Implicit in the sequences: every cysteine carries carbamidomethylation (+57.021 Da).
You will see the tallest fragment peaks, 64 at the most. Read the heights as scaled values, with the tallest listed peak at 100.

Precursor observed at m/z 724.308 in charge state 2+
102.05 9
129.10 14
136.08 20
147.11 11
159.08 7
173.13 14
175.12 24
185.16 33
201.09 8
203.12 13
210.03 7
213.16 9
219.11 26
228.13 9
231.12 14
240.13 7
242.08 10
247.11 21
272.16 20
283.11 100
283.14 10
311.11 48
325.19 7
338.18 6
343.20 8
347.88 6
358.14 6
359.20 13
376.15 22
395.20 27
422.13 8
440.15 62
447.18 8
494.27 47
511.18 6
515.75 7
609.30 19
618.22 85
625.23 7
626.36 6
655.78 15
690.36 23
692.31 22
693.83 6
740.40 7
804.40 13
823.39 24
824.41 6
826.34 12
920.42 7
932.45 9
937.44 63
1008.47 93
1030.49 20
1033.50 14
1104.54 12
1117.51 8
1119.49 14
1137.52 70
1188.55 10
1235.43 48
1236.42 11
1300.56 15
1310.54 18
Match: M[Oxidation]YEANVDDVGYR
Chance of being right: 0.90
Molecular formula: C61H90N16O23S
Explained intensity: 54%
Protein match: Ig-like domain-containing protein (MARPO_0023s0068, A0A2R6XCJ3)
Protein positions: 1713-1724
Taxon: Marchantia polymorpha
Measured neutral mass: 1446.601 Da
Fragment assignments: 175.12 is y1, 338.18 is y2, 395.20 is y3, 494.27 is y4, 609.30 is y5, 823.39 is y7, 937.44 is y8, 1008.47 is y9, 1137.52 is y10, 311.11 is b2, 440.15 is b3, 511.18 is b4, 625.23 is b5, 920.42 is y8-NH3, 247.11 is b2-CH4SO, 376.15 is b3-CH4SO, 422.13 is b3-H2O, 283.11 is a2, 692.31 is parent-CH4SO²⁺, 201.09 is int(EA), 102.05 is immonium E, 136.08 is immonium Y

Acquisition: Origin (species): Marchantia polymorpha. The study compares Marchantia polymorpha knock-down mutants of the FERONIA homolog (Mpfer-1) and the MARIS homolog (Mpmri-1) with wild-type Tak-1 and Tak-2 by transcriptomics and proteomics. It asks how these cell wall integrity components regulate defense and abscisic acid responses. Experimental condition: run type: fraction series; material: thallus with rhizoids; pooled conditions: Tak-1, Tak-2, Mpfer-1, Mpmri-1; extract: strong cation exchange fractionation; fraction: SCX fraction 5. Cleavage enzyme: trypsin. Which instrument and fragmentation? Q Exactive Plus and HCD.